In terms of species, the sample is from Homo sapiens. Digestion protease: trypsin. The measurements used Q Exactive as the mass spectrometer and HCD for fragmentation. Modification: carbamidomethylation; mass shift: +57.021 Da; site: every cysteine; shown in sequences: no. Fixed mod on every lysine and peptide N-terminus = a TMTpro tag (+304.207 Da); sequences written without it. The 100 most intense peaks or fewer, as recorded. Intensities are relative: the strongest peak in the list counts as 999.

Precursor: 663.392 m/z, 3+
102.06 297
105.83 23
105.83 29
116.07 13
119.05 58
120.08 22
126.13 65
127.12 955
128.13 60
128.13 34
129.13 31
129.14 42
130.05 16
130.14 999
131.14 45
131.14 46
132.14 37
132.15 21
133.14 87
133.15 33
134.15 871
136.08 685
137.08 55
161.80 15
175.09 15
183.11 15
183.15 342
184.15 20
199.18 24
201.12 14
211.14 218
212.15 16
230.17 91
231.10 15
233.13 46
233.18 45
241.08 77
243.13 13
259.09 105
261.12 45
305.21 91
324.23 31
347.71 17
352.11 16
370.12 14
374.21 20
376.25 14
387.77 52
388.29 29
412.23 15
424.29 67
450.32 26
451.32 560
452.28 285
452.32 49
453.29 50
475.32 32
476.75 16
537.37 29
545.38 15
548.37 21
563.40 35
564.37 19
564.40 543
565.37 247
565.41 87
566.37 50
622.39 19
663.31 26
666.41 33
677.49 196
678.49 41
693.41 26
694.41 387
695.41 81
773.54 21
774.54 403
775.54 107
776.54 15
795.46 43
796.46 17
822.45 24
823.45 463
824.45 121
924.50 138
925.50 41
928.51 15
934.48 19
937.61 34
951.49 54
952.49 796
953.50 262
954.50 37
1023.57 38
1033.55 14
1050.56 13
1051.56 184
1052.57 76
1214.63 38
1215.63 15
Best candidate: FLEEEVYPLLK
ID confidence: confident, 99%
Molecular formula: C83[13C]14H152N14[15N]4O25
Calculated mass: 1987.1527 Da
Matched intensity: 93%
Cleavages seen: 10 of 10
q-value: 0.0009
Measured neutral mass: 1987.154 Da
Order taken from the database: none
Assigned peaks: [(102.06, "immonium E"), (120.08, "immonium F"), (126.13, "reporter"), (127.12, "reporter"), (128.13, "reporter"), (128.13, "reporter"), (129.13, "reporter"), (129.14, "reporter"), (130.14, "reporter"), (131.14, "reporter"), (131.14, "reporter"), (132.14, "reporter"), (132.15, "reporter"), (133.14, "reporter"), (133.15, "reporter"), (134.15, "reporter"), (136.08, "immonium Y"), (137.08, "immonium Y isotope"), (183.15, "int. PL-CO"), (184.15, "int. PL-CO isotope"), (211.14, "int. PL"), (212.15, "int. PL isotope"), (231.10, "int. EE-CO"), (233.13, "int. YP-CO"), (241.08, "int. EE-H2O"), (243.13, "int. LE"), (259.09, "int. EE"), (261.12, "int. YP"), (305.21, "cleaved tag"), (324.23, "int. PLL"), (374.21, "int. YPL"), (387.77, "y4++"), (424.29, "a1+"), (451.32, "y1+"), (452.28, "b1+"), (452.32, "y1+ isotope"), (453.29, "b1+ isotope"), (537.37, "a2+"), (564.40, "y2+"), (565.37, "b2+"), (565.41, "y2+ isotope"), (566.37, "b2+ isotope"), (666.41, "a3+"), (677.49, "y3+"), (678.49, "y3+ isotope"), (694.41, "b3+"), (695.41, "b3+ isotope"), (774.54, "y4+"), (775.54, "y4+ isotope"), (776.54, "y4+ 2nd isotope"), (795.46, "a4+"), (796.46, "a4+ isotope"), (823.45, "b4+"), (824.45, "b4+ isotope"), (924.50, "a5+"), (925.50, "a5+ isotope"), (934.48, "b5-H2O+"), (937.61, "y5+"), (952.49, "b5+"), (953.50, "b5+ isotope"), (954.50, "b5+ 2nd isotope"), (1023.57, "a6+"), (1033.55, "b6-H2O+"), (1051.56, "b6+"), (1052.57, "b6+ isotope"), (1214.63, "b7+"), (1215.63, "b7+ isotope")]